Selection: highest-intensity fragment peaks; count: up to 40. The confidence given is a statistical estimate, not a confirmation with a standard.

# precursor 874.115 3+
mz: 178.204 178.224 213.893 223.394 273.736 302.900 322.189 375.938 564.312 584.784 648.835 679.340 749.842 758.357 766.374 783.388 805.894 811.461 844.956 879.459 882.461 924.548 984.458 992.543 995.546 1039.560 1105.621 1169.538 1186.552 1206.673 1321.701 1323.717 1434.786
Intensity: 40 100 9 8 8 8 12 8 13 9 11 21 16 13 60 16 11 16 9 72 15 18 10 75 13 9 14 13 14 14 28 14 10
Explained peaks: {"322.189": "y2", "564.312": "y4", "679.340": "y5", "766.374": "y6", "879.459": "y7", "992.543": "y8", "1105.621": "y9", "1206.673": "y10", "1321.701": "y11", "1434.786": "y12", "1186.552": "b10", "758.357": "b13^2+", "1169.538": "b10-17", "749.842": "b13-17^2+", "805.894": "b14-18^2+"}
Possible peptides:
#1 QVEK[GG]ANEAMAIDTLLISDELFR	0.99
Chemical formula: C113H186N30O39S | Theoretical neutral mass: 2619.3214 Da | Bond coverage: 10 of 21 | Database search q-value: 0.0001 | Organism: Homo sapiens | Observed mass: 2619.323 Da | Residues whose order the peaks leave open: Q1-A10, E19-L20, F21-R22

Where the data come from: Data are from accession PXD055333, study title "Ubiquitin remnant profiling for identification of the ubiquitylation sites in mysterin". The sample originates from Homo sapiens. Experimental condition: strain: HEK293T; material: cells; genotype: mysterin RING finger and RZ finger mutant (H4014N/H4509A) overexpression; extract: K-ε-GG ubiquitin remnant peptide enrichment. Digest: trypsin. Mass spectrometer Orbitrap Fusion Lumos, fragmentation HCD.